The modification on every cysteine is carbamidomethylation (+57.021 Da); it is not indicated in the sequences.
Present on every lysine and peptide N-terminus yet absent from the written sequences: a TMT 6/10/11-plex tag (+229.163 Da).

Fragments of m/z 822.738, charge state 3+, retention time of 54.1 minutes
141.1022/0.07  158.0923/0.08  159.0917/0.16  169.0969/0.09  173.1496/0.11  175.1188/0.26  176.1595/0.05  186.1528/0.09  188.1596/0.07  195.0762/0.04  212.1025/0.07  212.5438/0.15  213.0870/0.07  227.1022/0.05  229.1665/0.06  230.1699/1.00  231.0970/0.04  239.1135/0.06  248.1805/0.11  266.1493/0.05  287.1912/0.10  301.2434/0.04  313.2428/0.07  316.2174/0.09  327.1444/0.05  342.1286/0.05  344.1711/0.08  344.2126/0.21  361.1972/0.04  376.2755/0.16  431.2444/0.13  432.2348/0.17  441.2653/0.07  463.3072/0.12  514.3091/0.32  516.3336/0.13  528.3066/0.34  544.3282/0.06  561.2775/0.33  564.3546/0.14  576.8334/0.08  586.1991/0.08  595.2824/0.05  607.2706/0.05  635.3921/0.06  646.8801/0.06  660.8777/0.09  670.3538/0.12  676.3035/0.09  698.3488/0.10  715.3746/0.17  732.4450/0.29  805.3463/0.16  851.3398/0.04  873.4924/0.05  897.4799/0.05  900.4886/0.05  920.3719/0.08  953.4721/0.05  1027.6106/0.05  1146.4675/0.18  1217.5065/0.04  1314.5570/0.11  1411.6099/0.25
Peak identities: {"141.1022": "int PA-CO", "158.0923": "y1-NH3", "159.0917": "imm(W)", "169.0969": "int PA", "175.1188": "y1", "227.1022": "int PE", "230.1699": "intact tag", "266.1493": "int PPA", "287.1912": "b1", "316.2174": "a2", "342.1286": "int PED", "344.1711": "y2-NH3", "344.2126": "b2", "361.1972": "y2", "432.2348": "y3", "441.2653": "b3", "528.3066": "b6 2+", "561.2775": "y4", "576.8334": "b7 2+", "586.1991": "int PEDED", "607.2706": "int PPAPED", "660.8777": "b9 2+", "670.3538": "a5", "676.3035": "y5", "698.3488": "b5", "805.3463": "y6", "920.3719": "y7", "953.4721": "b14 2+", "1146.4675": "y9", "1217.5065": "y10", "1314.5570": "y11", "1411.6099": "y12"}
Proposed sequence: GGPPCKPPAPEDEDEAWR
ID confidence: probable, 90%
Other possibilities: nothing close
Modifications: only the fixed ones
Calculated monoisotopic mass: 2465.2051 Da
Share of listed intensity explained: 61%
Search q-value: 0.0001
Protein: Protein PRRC2A (Prrc2a, Q7TSC1)
Organism: Mus musculus
Measured neutral mass: 2465.192 Da
Order not shown by the fragments: P4-C5, P10-E11

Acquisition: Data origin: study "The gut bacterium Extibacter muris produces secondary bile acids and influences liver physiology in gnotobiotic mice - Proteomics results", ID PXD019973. The sample was sourced from Mus musculus. Liver lysed in urea/CHAPS buffer, desalted, TMT-10-plex labelled; nano-UPLC (C18, 150 min gradient) on Q Exactive HF; search against mouse UniProt in ProteomeDiscoverer 2.2. Experimental condition: material: liver. enzyme=trypsin. Instrument used: Q Exactive HF.